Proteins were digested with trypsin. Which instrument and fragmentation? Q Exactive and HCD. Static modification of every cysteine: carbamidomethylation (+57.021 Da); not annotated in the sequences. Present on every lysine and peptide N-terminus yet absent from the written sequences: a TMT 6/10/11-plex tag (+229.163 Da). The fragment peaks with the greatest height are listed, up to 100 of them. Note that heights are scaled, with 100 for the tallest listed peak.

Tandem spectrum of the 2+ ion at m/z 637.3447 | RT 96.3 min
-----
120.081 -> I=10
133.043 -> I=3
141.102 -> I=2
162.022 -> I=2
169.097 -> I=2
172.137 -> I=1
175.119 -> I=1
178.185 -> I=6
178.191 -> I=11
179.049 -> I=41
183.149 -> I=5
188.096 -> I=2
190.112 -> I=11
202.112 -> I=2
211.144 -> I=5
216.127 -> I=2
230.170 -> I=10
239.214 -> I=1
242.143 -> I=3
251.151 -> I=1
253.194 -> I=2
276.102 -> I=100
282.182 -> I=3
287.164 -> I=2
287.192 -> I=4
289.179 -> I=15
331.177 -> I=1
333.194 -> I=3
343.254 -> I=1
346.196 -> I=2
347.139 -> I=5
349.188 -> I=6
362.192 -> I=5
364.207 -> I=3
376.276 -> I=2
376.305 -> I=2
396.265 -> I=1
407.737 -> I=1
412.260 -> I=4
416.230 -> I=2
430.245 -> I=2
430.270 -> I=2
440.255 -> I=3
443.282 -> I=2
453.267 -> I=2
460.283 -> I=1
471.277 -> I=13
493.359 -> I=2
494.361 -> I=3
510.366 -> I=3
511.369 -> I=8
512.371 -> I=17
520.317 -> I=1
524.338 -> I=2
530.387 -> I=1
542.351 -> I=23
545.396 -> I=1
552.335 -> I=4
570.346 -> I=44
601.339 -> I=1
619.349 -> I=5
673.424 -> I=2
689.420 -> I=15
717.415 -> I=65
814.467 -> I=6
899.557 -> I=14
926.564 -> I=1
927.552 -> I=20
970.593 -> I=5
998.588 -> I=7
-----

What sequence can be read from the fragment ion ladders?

Precursor m/z = 637.3447, charge = 2+, neutral mass = 1272.675 Da.

The y series is read from the C-terminus and starts from water plus a proton (19.018):
y1 179.049: +160.031 = C(+57.02)
y2 276.102: +97.053 = P
y3 347.139: +71.037 = A
MH+ minus the last y ion: 926.54 = a gap that this step does not resolve

b ladder as read from the N-terminus, with a proton (1.007) as the base:
b1 287.192: +286.185 = G with the terminal +229.16
b3 471.277: +184.085 = a gap (could be P + S, in either order)
b4 570.346: +99.069 = V
b5 717.415: +147.069 = F
b6 814.467: +97.052 = P
b7 927.552: +113.085 = L/I
b8 998.588: +71.036 = A
Step from the last b ion to MH+ less water: 257.08 = a gap (could be C(+57.02) + P, or E + Q, in either order)

Result: G(184.085 Da)VFPLAPC, incomplete where a mass is shown. Any L could be I.

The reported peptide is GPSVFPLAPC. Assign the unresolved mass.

184.085 = PS (calculated 184.085)
The peptide's calculated mass is 1272.674 Da.

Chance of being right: 99%
Interpreted peaks: y2 (276.102) | b5 (717.415) | b4 (570.346) | y1 (179.049) | a4 (542.351) | b7 (927.552) | a5 (689.420) | a7 (899.557) | b3 (471.277) | imm(F) (120.081) | whole tag (230.170) | b8 (998.588) | b6 (814.467) | internal PL (211.144) | internal PL-CO (183.149) | y3 (347.139) | a8 (970.593) | b4-H2O (552.335) | b1 (287.192) | internal PLA (282.182) | imm(C(cam)) (133.043) | internal AP-CO (141.102) | a3 (443.282) | internal AP (169.097) | b3-H2O (453.267)